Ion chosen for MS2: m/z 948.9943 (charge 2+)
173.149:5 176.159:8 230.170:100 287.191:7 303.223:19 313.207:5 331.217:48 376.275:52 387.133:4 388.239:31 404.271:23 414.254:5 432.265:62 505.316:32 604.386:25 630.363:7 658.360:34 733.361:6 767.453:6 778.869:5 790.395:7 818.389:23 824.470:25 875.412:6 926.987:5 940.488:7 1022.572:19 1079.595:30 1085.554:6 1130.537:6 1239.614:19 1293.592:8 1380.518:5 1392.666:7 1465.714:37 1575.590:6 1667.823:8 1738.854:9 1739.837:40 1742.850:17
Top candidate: [TMT6plex]-TTPEC[Carbamidomethyl]GPTGYVEK[TMT6plex] (confidence 0.99)
Modified residues: a TMT 6/10/11-plex tag on the N-terminus, carbamidomethylation on C5 and a TMT 6/10/11-plex tag on K13 | Elemental formula: C77[13C]8H135N17[15N]2O27S | Precursor error: +1.9 ppm | Explained intensity: 79% | Bond coverage: 10 of 12 | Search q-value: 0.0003 | Species: Homo sapiens | Measured neutral mass: 1895.974 Da
What each peak is: y1 376.28; y2 505.32; y3 604.39; y4 767.45; y5 824.47; y7 1022.57; y8 1079.60; y9 1239.61; y11 1465.71; y11++ 733.36; b1 331.22; b2 432.27; b4 658.36; b5 818.39; b6 875.41; b9 1130.54; b10 1293.59; b11 1392.67; b2-H2O 414.25; a1 303.22; a2 404.27; a4 630.36; a5 790.40; int PEC[Carbamidomethyl] 387.13; tag ion 230.17

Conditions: The specimen is from Homo sapiens. The sample: material: lung tissue; clinical group: never-smoker lung adenocarcinoma without EGFR or ALK alteration; extract: tryptic peptides, high-pH reversed-phase fraction, global proteome; fraction: 5. Proteins were cut into peptides with trypsin. The peptide ions were fragmented by HCD; the mass spectrometer was Q Exactive.